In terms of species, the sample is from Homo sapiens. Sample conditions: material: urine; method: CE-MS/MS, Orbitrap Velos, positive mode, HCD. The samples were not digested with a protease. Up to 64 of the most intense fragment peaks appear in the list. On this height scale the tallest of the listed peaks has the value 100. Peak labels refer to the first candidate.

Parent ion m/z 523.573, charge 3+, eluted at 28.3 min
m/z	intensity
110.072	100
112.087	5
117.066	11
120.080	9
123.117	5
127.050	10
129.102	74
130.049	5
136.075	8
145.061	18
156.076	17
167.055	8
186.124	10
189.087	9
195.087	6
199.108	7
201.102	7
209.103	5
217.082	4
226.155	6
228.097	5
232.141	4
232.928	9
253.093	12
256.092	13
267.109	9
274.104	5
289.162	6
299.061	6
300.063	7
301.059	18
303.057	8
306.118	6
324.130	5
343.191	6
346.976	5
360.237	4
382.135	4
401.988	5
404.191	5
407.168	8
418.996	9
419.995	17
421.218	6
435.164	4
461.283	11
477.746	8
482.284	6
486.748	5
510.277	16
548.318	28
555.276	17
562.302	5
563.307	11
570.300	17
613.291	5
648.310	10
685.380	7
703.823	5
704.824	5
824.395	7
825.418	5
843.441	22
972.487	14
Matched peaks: y2 +RG at 232.141 | y3 +K at 360.237 | y4 +T at 461.283 | y5 +S at 548.318 | y6 +H at 685.380 | y6++ at 343.191 | y8 +GT at 843.441 | y9 +E at 972.487 | y9++ at 486.748 | y10++ +H at 555.276 | y12++ +AD at 648.310 | b2 +GS at 145.061 | b3 +E at 274.104 | y9-H2O++ at 477.746 | y13-H2O++ at 703.823 | b2-H2O at 127.050 | b3-H2O at 256.092 | a2 at 117.066 | int ST at 189.087 | int SE at 217.082 | int DH at 253.093 | int HE at 267.109 | int ADH at 324.130 | int DHE at 382.135 | imm H at 110.072 | imm R-NH3 at 112.087
Proposed sequence: GSEADHEGTHSTKRG - 99%
Chemical formula: C61H97N23O26
Theoretical neutral mass: 1567.6975 Da
Explained intensity: 49%
Bond coverage: 10 of 14
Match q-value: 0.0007
Protein: Fibrinogen alpha chain (FGA, P02671)
Position in protein: 608-622
Organism: Homo sapiens
Observed mass: 1567.697 Da
Order not shown by the fragments: G1-S2, A4-D5, G8-T9, R14-G15